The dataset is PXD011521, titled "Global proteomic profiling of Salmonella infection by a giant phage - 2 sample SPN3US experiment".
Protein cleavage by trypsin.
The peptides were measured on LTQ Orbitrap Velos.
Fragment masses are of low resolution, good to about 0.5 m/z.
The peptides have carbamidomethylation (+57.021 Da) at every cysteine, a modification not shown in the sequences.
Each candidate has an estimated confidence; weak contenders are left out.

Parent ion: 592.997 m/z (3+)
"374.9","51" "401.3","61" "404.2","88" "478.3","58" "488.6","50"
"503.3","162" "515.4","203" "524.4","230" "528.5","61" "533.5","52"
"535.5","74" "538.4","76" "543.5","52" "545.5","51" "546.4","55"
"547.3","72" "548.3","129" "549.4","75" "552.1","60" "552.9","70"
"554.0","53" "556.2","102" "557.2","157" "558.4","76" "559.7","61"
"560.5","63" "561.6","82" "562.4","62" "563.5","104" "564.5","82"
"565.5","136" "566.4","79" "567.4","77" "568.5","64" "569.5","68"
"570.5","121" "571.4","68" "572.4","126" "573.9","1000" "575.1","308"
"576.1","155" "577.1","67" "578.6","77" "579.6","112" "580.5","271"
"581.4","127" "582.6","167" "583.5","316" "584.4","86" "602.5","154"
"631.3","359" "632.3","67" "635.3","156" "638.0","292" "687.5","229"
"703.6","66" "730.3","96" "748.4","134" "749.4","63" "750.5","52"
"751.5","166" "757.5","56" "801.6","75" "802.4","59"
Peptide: NRLPVPAPMAVGAVQTR (99%)
Explained intensity: 40%; Bonds covered: 8 of 16; Observed mass: 1775.969 Da
Peaks accounted for:
401.3 → y8²⁺
404.2 → y3
503.3 → y4
515.4 → y10²⁺ or b10-H2O²⁺
524.4 → b10²⁺
573.9 → b11²⁺
602.5 → b12²⁺
631.3 → y6
632.3 → y6 isotope
638.0 → b13²⁺
687.5 → b14²⁺
748.4 → b7
749.4 → b7 isotope
751.5 → b15²⁺